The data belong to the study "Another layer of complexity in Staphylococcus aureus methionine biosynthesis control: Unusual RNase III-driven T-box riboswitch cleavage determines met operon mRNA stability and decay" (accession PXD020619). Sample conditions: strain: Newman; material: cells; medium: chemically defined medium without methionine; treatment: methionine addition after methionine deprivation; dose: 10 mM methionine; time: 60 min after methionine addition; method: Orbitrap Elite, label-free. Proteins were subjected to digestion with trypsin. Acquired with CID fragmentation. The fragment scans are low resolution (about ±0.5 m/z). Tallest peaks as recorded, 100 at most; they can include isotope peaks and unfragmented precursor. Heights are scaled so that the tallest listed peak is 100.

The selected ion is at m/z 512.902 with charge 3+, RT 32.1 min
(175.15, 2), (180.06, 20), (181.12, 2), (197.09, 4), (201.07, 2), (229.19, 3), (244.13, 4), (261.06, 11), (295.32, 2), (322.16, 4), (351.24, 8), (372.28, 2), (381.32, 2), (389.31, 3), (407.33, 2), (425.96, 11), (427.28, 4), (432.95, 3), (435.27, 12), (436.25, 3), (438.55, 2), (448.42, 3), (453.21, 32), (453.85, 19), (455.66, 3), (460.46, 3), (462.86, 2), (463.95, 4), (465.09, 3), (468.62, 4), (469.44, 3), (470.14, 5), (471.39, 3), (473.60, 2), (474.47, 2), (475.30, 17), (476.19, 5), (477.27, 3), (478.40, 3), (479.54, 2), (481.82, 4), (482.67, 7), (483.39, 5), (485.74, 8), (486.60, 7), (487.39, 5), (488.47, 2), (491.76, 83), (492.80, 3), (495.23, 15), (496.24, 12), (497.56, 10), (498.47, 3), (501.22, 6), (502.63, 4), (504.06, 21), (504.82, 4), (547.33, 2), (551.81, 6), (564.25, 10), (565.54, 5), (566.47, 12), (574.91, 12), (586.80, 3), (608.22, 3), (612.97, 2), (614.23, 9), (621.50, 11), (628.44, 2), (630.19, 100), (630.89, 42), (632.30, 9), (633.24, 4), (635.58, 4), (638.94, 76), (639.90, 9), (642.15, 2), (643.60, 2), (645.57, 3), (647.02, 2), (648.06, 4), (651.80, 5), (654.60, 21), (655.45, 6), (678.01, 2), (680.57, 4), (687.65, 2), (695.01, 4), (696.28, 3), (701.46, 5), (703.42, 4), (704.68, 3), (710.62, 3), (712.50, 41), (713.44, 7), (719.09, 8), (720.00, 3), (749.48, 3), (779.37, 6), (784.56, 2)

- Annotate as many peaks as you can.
  175.15 y1 +R, 435.27 y3 +PY, 564.25 y4 +E, 453.21 y7^2 +GFH, 574.91 y9^2 +QD, 638.94 y10^2 +Q, 712.50 y11^2 +M(ox), 475.30 y11^3, 261.06 b2 +LM(ox), 632.30 b5 +QQD, 614.23 b5-H2O, 436.25 y3+i, 633.24 b5+i

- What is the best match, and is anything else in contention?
  LM(ox)QQDGFHEPYR
Match confidence: 0.99

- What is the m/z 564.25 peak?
  You are looking at y4 at m/z 564.25, which corresponds to the last 4 residues (EPYR), charge 1+.

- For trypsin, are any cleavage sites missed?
  Missed sites: 0.

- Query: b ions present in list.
  b2 and b5.